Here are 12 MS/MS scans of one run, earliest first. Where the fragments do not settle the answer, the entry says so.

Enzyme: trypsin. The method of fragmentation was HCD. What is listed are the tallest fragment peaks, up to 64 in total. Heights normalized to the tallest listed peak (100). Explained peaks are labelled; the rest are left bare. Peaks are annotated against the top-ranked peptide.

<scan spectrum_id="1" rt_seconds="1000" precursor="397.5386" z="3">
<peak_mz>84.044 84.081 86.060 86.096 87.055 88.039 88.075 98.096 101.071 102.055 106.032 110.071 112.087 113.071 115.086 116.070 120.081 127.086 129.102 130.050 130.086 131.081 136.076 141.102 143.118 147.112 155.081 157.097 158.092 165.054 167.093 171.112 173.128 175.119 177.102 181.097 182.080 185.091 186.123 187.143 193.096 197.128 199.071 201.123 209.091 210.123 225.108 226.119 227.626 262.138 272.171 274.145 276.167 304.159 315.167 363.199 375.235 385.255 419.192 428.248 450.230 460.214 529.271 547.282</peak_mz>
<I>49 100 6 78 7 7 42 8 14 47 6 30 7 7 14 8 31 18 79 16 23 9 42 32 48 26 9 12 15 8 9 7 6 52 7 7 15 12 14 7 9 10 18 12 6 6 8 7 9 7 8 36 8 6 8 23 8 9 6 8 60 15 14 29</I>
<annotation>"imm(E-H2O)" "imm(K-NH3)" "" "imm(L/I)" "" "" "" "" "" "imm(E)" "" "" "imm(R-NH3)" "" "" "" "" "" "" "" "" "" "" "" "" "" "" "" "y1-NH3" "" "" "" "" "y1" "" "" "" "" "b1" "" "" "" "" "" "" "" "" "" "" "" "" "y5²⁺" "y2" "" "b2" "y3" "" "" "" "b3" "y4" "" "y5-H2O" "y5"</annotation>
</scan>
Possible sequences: {"[Carbamidomethyl]-KELSEPSSTR": "tentative", "KE[Carbamidomethyl]LSEPSSTR": "doubtful"}

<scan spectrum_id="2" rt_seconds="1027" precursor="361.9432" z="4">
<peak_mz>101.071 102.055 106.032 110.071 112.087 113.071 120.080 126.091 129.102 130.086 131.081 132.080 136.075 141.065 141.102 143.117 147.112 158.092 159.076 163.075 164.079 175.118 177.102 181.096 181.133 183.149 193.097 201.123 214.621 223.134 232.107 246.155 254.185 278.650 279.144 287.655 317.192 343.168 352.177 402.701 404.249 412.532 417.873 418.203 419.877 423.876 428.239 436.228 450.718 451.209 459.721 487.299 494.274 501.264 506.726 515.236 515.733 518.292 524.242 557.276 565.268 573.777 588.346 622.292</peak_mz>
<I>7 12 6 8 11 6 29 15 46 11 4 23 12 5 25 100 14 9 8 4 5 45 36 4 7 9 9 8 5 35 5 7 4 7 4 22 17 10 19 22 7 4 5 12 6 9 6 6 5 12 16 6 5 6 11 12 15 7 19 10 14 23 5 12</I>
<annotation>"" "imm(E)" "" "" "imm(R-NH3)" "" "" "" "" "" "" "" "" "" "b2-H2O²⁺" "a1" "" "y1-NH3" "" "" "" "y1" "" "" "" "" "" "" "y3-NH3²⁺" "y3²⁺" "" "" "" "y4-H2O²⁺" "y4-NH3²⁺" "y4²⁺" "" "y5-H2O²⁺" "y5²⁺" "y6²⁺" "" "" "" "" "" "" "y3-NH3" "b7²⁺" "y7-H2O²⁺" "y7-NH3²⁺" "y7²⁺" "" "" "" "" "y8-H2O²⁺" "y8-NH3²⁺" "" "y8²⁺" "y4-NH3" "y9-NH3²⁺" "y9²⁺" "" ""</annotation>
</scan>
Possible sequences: {"[Carbamidomethyl]-IKVENTEENRR": "leaning"}

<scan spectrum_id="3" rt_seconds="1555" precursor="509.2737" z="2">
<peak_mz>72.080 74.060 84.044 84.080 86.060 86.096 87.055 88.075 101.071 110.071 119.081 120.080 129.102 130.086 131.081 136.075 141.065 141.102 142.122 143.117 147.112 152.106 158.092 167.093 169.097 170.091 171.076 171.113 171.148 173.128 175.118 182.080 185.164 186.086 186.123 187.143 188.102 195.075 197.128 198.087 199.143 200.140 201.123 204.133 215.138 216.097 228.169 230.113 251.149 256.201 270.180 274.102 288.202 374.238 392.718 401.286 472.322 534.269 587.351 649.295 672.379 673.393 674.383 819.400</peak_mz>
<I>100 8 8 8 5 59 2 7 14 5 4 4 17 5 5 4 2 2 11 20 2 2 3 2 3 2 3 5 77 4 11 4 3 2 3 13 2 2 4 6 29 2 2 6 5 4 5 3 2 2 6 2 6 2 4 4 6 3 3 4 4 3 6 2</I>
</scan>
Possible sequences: unidentified

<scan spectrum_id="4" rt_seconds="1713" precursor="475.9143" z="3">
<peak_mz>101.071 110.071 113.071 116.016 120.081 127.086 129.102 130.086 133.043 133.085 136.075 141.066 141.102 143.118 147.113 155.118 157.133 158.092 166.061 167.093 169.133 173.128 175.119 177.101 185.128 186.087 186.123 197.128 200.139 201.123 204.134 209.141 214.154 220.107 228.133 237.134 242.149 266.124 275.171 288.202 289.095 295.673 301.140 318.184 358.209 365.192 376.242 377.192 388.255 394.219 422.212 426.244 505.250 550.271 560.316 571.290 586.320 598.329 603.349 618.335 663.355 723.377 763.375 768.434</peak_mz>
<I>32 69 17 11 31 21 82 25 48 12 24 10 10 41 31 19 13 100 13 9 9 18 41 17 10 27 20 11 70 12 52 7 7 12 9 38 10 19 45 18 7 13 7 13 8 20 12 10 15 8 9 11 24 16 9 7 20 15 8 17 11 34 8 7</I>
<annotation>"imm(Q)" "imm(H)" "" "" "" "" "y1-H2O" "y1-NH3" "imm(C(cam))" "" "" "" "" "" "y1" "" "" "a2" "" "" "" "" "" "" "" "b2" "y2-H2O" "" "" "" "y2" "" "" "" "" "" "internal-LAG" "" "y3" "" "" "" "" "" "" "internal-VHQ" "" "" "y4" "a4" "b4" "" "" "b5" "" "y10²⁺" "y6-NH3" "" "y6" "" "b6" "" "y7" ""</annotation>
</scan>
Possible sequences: {"[Carbamidomethyl]-GAVHQLC[Carbamidomethyl]QSLAGK": "leaning"}

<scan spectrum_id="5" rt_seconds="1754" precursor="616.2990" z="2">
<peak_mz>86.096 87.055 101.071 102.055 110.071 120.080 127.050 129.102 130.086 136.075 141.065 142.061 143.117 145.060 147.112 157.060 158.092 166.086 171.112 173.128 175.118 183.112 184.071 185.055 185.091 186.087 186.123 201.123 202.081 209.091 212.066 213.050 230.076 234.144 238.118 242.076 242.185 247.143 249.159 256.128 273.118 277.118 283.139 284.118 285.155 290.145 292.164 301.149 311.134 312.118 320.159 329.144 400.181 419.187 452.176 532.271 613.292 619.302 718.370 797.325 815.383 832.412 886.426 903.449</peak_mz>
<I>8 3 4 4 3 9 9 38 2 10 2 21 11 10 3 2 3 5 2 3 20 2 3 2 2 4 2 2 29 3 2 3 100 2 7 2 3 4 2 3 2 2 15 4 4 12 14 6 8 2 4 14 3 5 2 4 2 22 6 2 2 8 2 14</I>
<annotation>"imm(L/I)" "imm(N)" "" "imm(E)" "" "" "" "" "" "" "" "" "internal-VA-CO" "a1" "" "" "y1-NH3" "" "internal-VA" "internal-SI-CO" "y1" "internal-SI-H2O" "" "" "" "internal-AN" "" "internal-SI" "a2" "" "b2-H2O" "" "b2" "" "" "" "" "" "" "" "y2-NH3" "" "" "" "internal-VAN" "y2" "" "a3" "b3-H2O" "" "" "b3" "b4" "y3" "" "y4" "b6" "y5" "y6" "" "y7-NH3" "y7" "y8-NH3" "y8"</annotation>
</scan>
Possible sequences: {"[Carbamidomethyl]-DGVANVSIEDR": "leaning"}

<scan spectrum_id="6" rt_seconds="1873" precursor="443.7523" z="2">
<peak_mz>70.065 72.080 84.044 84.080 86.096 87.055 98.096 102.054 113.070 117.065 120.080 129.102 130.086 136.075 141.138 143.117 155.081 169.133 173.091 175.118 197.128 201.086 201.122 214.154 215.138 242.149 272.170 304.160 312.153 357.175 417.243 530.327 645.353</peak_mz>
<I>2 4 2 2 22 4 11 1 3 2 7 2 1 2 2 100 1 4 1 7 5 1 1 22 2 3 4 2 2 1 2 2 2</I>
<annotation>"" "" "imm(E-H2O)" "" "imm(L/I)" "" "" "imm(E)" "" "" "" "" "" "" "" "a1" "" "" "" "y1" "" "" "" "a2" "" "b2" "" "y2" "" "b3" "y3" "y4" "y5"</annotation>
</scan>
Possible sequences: {"[Carbamidomethyl]-LADLIER": "leaning"}

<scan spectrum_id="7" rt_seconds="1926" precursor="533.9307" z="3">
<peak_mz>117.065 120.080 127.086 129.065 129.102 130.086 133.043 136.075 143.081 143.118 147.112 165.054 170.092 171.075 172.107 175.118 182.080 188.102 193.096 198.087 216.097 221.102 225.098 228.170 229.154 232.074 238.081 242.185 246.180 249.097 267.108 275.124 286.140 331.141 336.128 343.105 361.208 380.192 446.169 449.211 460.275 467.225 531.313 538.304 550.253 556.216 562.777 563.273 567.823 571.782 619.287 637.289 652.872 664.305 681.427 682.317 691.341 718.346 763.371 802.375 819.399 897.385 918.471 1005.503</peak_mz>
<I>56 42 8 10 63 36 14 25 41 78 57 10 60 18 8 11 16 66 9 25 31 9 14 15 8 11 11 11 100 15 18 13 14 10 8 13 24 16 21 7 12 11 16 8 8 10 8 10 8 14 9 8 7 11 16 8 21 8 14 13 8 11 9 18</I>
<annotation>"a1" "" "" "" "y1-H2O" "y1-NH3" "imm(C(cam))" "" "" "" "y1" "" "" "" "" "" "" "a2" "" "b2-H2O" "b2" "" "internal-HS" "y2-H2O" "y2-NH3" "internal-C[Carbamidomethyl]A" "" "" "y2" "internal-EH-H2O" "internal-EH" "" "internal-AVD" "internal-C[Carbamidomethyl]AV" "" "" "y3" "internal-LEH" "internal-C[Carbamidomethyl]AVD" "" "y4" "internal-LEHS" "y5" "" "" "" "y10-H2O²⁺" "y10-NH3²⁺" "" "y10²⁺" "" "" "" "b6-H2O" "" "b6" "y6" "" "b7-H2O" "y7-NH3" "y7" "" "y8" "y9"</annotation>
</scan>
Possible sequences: {"[Carbamidomethyl]-SALEHSVQC[Carbamidomethyl]AVDVK": "leaning"}

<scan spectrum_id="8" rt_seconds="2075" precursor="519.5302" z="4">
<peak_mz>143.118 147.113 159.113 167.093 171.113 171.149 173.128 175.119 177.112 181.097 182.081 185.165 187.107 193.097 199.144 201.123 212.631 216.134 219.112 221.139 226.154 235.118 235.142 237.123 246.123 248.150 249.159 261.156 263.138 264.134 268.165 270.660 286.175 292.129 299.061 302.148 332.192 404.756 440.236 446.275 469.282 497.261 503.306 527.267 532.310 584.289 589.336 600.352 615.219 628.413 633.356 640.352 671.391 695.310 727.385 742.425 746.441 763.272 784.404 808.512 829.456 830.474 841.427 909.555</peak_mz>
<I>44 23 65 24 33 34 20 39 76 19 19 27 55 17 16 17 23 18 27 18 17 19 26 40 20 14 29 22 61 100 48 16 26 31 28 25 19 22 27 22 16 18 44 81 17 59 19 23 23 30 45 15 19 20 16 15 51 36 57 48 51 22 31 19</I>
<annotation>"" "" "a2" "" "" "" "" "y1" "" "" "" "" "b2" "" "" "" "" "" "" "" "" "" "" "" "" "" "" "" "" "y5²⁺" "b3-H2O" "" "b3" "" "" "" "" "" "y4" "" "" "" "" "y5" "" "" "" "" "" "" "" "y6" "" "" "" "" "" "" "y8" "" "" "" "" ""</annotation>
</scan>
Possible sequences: {"VSVVLGGDH[Carbamidomethyl]SLAVGSISGHAR": "doubtful"}

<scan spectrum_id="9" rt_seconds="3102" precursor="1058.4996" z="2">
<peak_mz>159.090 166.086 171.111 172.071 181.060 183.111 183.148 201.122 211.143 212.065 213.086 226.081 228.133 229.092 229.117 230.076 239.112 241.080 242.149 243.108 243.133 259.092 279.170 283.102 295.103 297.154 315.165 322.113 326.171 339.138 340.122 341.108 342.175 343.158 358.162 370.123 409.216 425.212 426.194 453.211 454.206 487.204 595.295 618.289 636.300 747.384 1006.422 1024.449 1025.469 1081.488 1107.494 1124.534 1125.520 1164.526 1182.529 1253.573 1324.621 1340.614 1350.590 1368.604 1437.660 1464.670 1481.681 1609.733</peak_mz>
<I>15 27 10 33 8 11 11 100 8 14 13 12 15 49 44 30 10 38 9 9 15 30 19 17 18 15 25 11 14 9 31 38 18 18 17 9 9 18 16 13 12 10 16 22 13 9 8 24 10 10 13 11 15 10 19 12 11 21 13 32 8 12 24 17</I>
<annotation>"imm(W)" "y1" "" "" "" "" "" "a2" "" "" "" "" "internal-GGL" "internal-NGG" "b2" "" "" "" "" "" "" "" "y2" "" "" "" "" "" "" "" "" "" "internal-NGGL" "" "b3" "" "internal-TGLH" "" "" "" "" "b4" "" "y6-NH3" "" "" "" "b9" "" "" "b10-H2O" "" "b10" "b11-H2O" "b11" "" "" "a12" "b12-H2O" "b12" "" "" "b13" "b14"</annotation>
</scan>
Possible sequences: {"DLEEETGLHTGWIQNGGLF": "confident"}
Chemical formula: C94H138N24O32
Theoretical neutral mass: 2114.9909 Da
Error: -3.0 ppm

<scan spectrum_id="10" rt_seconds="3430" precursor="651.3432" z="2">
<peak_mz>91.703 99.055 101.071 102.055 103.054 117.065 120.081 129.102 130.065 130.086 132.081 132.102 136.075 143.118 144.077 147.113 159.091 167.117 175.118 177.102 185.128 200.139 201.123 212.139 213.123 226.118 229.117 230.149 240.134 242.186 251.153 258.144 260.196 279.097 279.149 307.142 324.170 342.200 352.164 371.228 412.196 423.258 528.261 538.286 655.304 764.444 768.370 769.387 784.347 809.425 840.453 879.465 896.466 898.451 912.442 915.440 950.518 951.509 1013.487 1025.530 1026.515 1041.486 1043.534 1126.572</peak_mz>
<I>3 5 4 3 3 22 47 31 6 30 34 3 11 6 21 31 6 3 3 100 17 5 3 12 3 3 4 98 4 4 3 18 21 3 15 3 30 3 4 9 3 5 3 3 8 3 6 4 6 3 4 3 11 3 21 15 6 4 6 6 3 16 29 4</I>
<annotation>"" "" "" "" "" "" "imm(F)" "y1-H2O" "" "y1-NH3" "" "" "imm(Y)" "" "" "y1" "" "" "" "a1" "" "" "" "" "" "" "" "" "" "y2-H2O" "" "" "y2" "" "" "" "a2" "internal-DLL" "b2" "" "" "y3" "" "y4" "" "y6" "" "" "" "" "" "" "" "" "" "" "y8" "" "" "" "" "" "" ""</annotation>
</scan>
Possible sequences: {"[Carbamidomethyl]-FFADLLDYIK": "leaning"}

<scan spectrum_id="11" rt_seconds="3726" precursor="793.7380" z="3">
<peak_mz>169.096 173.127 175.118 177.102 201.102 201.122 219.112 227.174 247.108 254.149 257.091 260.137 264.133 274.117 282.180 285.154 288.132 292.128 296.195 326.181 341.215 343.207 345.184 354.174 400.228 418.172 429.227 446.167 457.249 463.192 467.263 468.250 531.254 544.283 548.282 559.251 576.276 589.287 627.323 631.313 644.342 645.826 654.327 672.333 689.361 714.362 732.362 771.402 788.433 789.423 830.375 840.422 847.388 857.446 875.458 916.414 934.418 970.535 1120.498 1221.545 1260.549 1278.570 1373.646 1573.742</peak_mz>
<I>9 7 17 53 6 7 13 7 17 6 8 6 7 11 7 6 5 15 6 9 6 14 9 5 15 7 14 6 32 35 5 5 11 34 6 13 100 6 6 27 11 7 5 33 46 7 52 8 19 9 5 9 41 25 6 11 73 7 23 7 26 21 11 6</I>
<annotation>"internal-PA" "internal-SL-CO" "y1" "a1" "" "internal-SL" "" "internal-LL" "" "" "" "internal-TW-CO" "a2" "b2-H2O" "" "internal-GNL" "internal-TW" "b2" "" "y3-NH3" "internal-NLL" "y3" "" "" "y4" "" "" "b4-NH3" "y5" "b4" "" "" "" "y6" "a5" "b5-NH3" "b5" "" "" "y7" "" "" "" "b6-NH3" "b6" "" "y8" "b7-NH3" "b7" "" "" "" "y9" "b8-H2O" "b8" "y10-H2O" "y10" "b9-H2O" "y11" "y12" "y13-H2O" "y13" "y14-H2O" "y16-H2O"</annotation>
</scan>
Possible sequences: {"[Carbamidomethyl]-FSGNLLVSLLGTWSDTSSGGPAR": "tentative"}

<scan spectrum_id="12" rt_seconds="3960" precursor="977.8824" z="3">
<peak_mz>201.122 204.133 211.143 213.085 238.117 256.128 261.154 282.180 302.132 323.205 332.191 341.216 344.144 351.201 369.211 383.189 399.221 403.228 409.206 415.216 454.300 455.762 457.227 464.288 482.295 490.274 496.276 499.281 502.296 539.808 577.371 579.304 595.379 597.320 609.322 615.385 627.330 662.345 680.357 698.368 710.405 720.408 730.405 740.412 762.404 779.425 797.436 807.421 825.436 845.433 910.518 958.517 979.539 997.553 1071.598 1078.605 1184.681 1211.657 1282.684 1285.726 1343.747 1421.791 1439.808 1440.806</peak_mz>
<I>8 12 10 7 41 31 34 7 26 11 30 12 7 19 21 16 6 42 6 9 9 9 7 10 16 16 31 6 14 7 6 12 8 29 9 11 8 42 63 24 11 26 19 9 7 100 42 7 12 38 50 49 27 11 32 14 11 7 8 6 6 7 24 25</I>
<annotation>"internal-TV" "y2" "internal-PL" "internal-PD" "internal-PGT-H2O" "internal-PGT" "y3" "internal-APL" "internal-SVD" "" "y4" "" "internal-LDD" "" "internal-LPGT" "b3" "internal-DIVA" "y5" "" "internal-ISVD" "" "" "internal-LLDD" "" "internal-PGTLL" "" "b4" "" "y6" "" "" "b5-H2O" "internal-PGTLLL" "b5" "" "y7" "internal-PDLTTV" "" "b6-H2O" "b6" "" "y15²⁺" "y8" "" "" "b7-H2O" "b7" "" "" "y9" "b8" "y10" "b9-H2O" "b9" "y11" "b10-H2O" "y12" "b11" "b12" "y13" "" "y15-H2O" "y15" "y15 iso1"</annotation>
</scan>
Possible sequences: {"[Carbamidomethyl]-LPDLTTVISVDAPLPGTLLLDDIVAAGGK": "leaning"}